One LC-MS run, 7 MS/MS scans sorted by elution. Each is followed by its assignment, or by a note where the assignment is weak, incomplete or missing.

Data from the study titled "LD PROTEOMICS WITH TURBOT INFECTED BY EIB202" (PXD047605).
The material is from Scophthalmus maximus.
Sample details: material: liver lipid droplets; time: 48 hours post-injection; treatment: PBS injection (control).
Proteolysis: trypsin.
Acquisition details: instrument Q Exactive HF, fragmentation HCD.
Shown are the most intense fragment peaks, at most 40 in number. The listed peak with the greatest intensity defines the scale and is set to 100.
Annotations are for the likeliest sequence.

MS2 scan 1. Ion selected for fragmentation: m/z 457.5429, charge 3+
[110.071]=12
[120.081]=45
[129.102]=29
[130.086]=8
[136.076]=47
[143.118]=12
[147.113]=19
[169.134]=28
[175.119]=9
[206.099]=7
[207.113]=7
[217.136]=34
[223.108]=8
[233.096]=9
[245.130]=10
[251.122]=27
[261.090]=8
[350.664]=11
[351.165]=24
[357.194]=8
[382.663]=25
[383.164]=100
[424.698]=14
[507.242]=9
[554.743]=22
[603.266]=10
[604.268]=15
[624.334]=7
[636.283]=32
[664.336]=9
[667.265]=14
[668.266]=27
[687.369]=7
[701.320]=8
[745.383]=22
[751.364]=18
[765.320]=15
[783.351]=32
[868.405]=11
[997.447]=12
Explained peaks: y1 at 147.113; y5 at 624.334; y7 at 868.405; y8 at 997.447; b2 at 245.130; y1-H2O at 129.102; y1-NH3 at 130.086; y9-H2O++ at 554.743; a2 at 217.136; imm(Y) at 136.076
Peptide: LMEEDEDAYKK
Est. probability: 90%
Lower-ranked matches: none
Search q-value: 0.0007
Observed mass: 1369.607 Da
Termini: one end was not made by the enzyme

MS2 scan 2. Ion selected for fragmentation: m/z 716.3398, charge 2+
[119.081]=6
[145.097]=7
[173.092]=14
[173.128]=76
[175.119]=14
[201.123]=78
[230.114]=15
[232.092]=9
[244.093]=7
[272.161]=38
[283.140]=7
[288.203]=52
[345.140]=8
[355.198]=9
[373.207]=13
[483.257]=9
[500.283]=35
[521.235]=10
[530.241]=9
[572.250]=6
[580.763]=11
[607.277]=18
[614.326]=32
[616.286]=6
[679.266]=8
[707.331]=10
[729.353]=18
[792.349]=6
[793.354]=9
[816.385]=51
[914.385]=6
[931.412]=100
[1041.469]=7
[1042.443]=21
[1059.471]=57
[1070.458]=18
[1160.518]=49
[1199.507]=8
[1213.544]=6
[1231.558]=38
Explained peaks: y1 at 175.119; y2 at 288.203; y4 at 500.283; y5 at 614.326; y6 at 729.353; y7 at 816.385; y8 at 931.412; y9 at 1059.471; y9++ at 530.241; y10 at 1160.518; y10++ at 580.763; y11 at 1231.558; b2 at 201.123; b3 at 272.161; b4 at 373.207; y9-H2O at 1041.469; y9-NH3 at 1042.443; y9-H2O++ at 521.235; y10-NH3++ at 572.250; y11-H2O at 1213.544; y11-H2O++ at 607.277; b4-H2O at 355.198; b5-H2O at 483.257; b9-H2O at 914.385; a2 at 173.128; parent-H2O++ at 707.331; AT-CO internal at 145.097; AT internal at 173.092; TQ internal at 230.114; QD internal at 244.093; TQD internal at 345.140
Peptide: SLATQDSDNPDLR
Est. probability: 99%
Lower-ranked matches: none
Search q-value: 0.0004
Observed mass: 1430.665 Da
Termini: one end was not made by the enzyme

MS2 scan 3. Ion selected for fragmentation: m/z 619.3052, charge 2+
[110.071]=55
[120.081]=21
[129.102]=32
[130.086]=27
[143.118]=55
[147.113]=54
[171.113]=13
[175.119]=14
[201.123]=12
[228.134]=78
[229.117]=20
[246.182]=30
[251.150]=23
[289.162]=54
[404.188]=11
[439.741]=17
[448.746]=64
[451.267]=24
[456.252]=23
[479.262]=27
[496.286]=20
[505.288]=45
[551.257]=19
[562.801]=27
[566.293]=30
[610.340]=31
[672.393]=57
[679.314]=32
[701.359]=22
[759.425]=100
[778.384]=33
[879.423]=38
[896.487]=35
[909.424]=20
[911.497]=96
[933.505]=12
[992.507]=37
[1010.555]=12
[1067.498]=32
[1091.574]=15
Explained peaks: y1 at 175.119; y2 at 289.162; y3 at 404.188; y4 at 551.257; y5 at 679.314; y6 at 778.384; y7 at 909.424; y9 at 1067.498; b2 at 171.113; b3 at 228.134; a2 at 143.118; imm(F) at 120.081
Peptide: GIGTMVQFN(deam)NR
Est. probability: 95%
Lower-ranked matches: none
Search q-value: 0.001
Observed mass: 1236.596 Da

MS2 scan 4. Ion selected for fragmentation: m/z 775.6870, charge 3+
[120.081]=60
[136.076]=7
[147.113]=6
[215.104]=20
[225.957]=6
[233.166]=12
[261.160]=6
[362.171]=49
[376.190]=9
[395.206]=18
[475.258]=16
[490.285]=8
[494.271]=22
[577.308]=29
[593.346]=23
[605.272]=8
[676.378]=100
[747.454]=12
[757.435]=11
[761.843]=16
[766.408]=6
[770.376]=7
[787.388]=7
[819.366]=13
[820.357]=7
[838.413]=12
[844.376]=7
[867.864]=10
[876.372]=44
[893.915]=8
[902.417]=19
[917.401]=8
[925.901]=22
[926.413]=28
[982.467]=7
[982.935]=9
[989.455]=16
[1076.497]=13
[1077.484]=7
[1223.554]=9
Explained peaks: y1 at 147.113; y5 at 605.272; y8 at 902.417; y9 at 989.455; y11 at 1223.554; y15++ at 761.843; y16++ at 819.366; y17++ at 876.372; y18++ at 925.901; y19++ at 982.467; b2 at 215.104; b3 at 362.171; b4 at 475.258; y8-CH4SO at 838.413; y17-CH4SO++ at 844.376; y17-NH3++ at 867.864; y18-CH4SO++ at 893.915; y18-NH3++ at 917.401; FL-CO internal at 233.166; FL internal at 261.160; DFL internal at 376.190; imm(F) at 120.081
Peptide: VDFLVNN(deam)GGGQFSSPAEHM(ox)SSK
Est. probability: 85%
Lower-ranked matches: something else, 15%
Observed mass: 2324.039 Da

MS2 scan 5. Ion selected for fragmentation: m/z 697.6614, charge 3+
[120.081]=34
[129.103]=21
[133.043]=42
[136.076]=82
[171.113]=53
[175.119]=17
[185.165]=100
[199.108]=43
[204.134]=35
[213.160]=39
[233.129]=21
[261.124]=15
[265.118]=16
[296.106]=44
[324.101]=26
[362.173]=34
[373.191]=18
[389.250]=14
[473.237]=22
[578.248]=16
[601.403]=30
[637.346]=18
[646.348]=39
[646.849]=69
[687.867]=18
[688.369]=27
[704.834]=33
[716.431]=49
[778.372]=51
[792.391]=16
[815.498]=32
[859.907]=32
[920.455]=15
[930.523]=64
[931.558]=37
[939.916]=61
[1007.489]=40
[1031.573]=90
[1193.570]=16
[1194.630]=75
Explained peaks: y2 at 204.134; y5 at 473.237; y7 at 792.391; y8 at 920.455; y9 at 1007.489; y10 at 1193.570; y12++ at 704.834; y13++ at 778.372; y14++ at 859.907; y15++ at 939.916; b2 at 213.160; b3 at 373.191; y1-H2O at 129.103; a2 at 185.165; imm(F) at 120.081; imm(C(cam)) at 133.043; imm(Y) at 136.076
Peptide: LVC(cam)YFTNWSQYRPGN(deam)GK
Est. probability: 90%
Lower-ranked matches: none
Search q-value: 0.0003
Observed mass: 2089.962 Da

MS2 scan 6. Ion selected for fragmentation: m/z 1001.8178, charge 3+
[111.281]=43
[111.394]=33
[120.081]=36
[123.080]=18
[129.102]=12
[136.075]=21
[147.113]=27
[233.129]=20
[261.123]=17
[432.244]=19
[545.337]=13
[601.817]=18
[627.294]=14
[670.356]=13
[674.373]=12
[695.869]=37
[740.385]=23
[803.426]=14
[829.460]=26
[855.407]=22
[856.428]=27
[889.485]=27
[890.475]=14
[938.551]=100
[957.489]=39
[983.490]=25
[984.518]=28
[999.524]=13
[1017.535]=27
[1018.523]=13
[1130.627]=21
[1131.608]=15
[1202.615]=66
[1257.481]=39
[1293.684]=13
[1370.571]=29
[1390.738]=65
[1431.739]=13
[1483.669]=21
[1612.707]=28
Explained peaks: y1 at 147.113; y7 at 889.485; y8 at 1017.535; y9 at 1130.627; y10 at 1293.684; y11 at 1390.738; y11++ at 695.869; b12 at 1257.481; b13 at 1370.571; b14 at 1483.669; b15 at 1612.707; y1-H2O at 129.102; y8-H2O at 999.524; imm(Y) at 136.075
Peptide: SSLSDDGHEDDVLLEPYLQSWDQLLK selected as M+1
Est. probability: 90%
Lower-ranked matches: none
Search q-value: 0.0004
Observed mass: 3002.432 Da (M+1 peak)

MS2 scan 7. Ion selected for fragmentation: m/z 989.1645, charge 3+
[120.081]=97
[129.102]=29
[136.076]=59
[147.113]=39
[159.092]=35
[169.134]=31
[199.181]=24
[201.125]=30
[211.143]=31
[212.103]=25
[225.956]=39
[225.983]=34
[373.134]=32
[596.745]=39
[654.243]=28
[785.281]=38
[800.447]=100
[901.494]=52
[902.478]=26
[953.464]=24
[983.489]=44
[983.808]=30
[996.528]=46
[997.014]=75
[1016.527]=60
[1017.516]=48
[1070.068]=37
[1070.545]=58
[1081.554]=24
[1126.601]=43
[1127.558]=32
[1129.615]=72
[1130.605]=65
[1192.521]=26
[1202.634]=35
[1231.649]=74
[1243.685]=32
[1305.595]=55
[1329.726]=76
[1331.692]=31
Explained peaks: y1 at 147.113; y8 at 800.447; y9 at 901.494; y10 at 1016.527; y11 at 1129.615; y13 at 1329.726; b5 at 654.243; b6 at 785.281; b11 at 1305.595; y1-H2O at 129.102; imm(F) at 120.081
Peptide: FM(ox)C(cam)AQMPNPVLESISIIDTPGILSGEK selected as M+2
Est. probability: 80%
Lower-ranked matches: FMC(cam)AQM(ox)PNPVLESISIIDTPGILSGEK selected as M+2, 10%
The fragments leave the site open.
Observed mass: 2964.472 Da (M+2 peak)